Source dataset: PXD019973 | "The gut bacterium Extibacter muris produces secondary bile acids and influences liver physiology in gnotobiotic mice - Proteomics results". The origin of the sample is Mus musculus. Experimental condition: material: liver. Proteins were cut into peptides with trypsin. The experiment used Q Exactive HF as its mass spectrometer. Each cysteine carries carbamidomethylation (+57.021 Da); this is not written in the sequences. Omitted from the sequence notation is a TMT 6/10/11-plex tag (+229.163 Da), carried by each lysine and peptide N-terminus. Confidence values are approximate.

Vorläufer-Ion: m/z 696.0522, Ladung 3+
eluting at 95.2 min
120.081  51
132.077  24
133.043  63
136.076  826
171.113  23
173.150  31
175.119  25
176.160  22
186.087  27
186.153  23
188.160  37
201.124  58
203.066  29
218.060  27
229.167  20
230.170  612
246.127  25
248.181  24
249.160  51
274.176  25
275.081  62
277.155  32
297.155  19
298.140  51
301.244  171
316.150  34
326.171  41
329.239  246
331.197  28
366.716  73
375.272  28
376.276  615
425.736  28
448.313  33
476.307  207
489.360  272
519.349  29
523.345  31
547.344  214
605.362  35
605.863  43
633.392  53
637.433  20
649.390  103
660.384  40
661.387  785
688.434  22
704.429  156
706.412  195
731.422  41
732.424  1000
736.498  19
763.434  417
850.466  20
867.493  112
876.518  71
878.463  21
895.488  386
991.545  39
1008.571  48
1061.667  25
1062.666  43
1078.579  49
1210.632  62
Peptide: VFANAYLSDLGGCIK
Confidence in the match: 0.99
Runners-up: none in contention
Mods: only the fixed ones
Formula: C89[13C]8H154N20[15N]2O26S
Calculated monoisotopic mass: 2085.1334 Da
Mass error: +0.6 ppm
Share of listed intensity explained: 90%
Bond coverage: 14 of 14
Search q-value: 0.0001
Species: Mus musculus
Residues whose order the peaks leave open: none
Explained peaks:
- 732.424: b5
- 136.076: imm. Y
- 661.387: b4
- 376.276: y1
- 230.170: tag ion
- 763.434: y5
- 895.488: b6
- 489.360: y2
- 329.239: b1
- 547.344: b3
- 476.307: b2
- 706.412: y4
- 301.244: a1
- 704.429: a5
- 867.493: a6
- 649.390: y3
- 876.518: y6
- 133.043: imm. C(cam)
- 275.081: internal-GGC
- 1210.632: b9
- 201.124: internal-LS
- 633.392: a4
- 298.140: internal-LSD-H2O
- 120.081: imm. F
- 249.160: internal-YL-CO
- 1078.579: y8
- 1008.571: b7
- 991.545: y7
- 316.150: internal-LSD
- 448.313: a2
- 277.155: internal-YL
- 203.066: internal-SD
- 519.349: a3
- 186.087: internal-AN
- 218.060: internal-GC
- 171.113: internal-LG
- 878.463: b6-NH3